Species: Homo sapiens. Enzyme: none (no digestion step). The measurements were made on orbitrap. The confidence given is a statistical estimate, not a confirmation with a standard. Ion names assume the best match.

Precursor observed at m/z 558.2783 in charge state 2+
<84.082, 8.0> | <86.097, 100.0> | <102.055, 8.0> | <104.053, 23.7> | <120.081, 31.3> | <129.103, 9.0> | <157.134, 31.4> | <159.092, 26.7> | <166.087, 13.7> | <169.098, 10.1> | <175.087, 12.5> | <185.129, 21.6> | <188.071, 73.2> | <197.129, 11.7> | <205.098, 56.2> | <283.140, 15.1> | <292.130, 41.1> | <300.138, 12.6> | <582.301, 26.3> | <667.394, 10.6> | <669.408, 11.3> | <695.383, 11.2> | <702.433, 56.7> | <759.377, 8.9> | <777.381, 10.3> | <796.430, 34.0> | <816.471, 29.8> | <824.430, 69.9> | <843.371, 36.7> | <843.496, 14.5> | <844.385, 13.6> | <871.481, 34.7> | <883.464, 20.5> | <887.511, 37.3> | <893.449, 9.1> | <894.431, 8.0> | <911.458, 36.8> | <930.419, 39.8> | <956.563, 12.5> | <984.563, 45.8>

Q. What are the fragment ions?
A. 205.098 (y1) | 292.130 (y2) | 777.381 (y6) | 582.301 (b5) | 695.383 (b6) | 824.430 (b7) | 911.458 (b8) | 759.377 (y6-H2O) | 283.140 (b5-NH3++) | 893.449 (b8-H2O) | 894.431 (b8-NH3) | 197.129 (a2) | 667.394 (a6) | 796.430 (a7) | 883.464 (a8) | 86.097 (immonium L/I) | 102.055 (immonium E) | 159.092 (immonium W)

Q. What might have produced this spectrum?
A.
1. (pyro)-QLNSRIESW (confidence 99%)